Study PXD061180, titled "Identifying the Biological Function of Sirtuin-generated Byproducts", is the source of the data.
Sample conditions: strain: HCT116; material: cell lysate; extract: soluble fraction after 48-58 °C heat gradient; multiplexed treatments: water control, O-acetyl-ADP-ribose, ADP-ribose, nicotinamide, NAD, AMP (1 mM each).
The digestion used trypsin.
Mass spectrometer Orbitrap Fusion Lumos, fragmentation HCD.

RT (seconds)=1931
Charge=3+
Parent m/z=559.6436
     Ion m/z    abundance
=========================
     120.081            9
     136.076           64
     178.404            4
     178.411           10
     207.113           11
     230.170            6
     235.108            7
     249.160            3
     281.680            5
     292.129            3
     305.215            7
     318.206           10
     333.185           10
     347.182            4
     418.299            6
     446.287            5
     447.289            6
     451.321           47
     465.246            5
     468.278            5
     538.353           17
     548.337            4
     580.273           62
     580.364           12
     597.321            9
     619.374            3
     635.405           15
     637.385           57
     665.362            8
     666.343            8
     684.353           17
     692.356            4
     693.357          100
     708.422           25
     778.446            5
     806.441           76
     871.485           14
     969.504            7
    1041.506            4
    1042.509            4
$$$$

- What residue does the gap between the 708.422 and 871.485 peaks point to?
  For a gap of 163.063, the match is tyrosine (Y), with residue mass 163.063.

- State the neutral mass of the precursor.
  In daltons, 1675.909, from (m/z − 1.00728) × 3.

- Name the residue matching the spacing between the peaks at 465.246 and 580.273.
  Measured gap 115.027 versus residue mass 115.027: a match to aspartate (D).

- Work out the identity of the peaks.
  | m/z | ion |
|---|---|
| 451.321 | y1 +K[TMTpro] |
| 580.364 | y2 +E |
| 637.385 | y3 +G |
| 708.422 | y4 +A |
| 871.485 | y5 +Y |
| 465.246 | b1 +[TMTpro]-C[Carbamidomethyl] |
| 580.273 | b2 +D |
| 693.357 | b3 +I |
| 806.441 | b4 +I |
| 969.504 | b5 +Y |
| 281.680 | y2-H2O^2+ |
| 619.374 | y3-H2O |
| 665.362 | a3 |
| 778.446 | a4 |
| 207.113 | YA-CO internal |
| 235.108 | YA internal |
| 292.129 | YAG internal |
| 136.076 | imm. Y |
| 305.215 | cleaved tag |

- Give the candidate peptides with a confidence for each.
  1) [TMTpro]-C[Carbamidomethyl]DIIYAGEK[TMTpro] - high

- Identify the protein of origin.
  Enoyl-CoA hydratase, mitochondrial (ECHS1, P30084), residues 149 to 157.

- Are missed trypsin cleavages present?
  Zero.

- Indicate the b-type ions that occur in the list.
  b1, b2, b3, b4 and b5.